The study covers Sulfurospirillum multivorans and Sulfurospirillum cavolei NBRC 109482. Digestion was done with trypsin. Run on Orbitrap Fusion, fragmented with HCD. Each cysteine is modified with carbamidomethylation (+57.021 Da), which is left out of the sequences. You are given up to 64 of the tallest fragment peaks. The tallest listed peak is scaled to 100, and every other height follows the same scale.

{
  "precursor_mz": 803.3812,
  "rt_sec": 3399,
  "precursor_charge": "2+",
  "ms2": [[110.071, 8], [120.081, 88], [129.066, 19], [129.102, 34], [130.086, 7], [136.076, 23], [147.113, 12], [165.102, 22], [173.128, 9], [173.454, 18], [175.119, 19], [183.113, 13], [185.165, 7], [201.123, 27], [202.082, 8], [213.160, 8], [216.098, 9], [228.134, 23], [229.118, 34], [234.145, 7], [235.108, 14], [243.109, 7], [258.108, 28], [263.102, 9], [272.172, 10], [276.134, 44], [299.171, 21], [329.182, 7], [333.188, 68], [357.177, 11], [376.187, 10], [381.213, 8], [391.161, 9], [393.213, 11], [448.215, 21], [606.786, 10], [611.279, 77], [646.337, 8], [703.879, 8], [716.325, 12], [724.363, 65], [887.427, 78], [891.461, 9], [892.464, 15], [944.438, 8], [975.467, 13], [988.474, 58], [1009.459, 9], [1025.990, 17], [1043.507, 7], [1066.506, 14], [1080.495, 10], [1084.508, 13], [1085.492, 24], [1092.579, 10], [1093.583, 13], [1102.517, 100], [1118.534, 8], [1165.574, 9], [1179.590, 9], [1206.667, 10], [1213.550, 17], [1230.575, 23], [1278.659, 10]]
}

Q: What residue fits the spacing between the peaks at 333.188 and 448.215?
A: The observed gap, 115.027, agrees with the residue mass of aspartate (D), 115.027.

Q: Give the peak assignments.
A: 175.12 y1 | 333.19 y3 | 448.22 y4 | 611.28 y5 | 724.36 y6 | 887.43 y7 | 988.47 y8 | 1102.52 y9 | 1230.58 y10 | 229.12 b2 | 376.19 b3 | 1084.51 y9-H2O | 1085.49 y9-NH3 | 1213.55 y10-NH3 | 606.79 y10-H2O^2+ | 201.12 a2 | 216.10 int. NT | 235.11 int. DF-CO | 243.11 int. QN | 263.10 int. DF | 276.13 int. FQ | 391.16 int. DFQ | 120.08 immonium F | 136.08 immonium Y

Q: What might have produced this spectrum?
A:
1. LDFQNTYIYDGTR	near certain, 99%

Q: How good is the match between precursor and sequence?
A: The calculated m/z comes out at 803.3808, for an error of +0.5 ppm.

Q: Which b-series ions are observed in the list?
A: b2 and b3.